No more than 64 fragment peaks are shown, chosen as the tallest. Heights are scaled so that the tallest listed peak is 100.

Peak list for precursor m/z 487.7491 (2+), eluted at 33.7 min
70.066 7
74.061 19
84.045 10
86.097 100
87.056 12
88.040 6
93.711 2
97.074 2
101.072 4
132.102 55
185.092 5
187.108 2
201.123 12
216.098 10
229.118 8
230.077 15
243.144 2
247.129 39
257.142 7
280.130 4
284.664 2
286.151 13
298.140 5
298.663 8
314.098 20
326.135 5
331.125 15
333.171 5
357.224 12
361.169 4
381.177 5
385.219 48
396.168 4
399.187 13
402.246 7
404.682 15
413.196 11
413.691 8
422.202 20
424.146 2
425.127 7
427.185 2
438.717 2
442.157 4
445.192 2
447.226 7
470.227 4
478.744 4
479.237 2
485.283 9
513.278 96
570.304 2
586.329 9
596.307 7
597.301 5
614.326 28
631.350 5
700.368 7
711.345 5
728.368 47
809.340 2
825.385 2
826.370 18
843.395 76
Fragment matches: 132.102 is y1 +L | 247.129 is y2 +D | 361.169 is y3 +N | 286.151 is b2 +RE | 385.219 is b3 +V | 513.278 is b4 +Q | 257.142 is b4^2 | 614.326 is b5 +T | 728.368 is b6 +N | 843.395 is b7 +D | 422.202 is b7^2 | 229.118 is y2-18 | 445.192 is y4-17 | 597.301 is b5-17 | 298.663 is b5-18^2 | 711.345 is b6-17 | 825.385 is b7-18 | 826.370 is b7-17 | 413.196 is b7-18^2 | 413.691 is b7-17^2 | 357.224 is a3 | 485.283 is a4 | 586.329 is a5 | 700.368 is a6 | 478.744 is precursor-18^2 | 479.237 is precursor-17^2 | 216.098 is internal TN | 230.077 is internal ND | 331.125 is internal TND | 74.061 is imm T | 84.045 is imm E-18 | 86.097 is imm L/I | 87.056 is imm N | 88.040 is imm D | 101.072 is imm Q
First choice: REVQTNDL, firm
Modified residues: none; Formula: C39H67N13O16; Share of listed intensity explained: 82%; Bonds covered: 6 of 7; Organism: Homo sapiens; Precursor neutral mass: 973.484 Da; Order not shown by the fragments: R1-E2

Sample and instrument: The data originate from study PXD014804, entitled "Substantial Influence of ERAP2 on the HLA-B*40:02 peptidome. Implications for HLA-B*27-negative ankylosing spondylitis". The analysed material came from Homo sapiens. Sample conditions: strain: HMy2.C1R transfected with HLA-B*40:02; material: B lymphoblastoid cells; extract: HLA class I-bound peptides (W6/32 immunoaffinity, acid elution). The peptides went into the measurement without being digested by a protease. Fragment spectra were generated by HCD and measured on Q Exactive.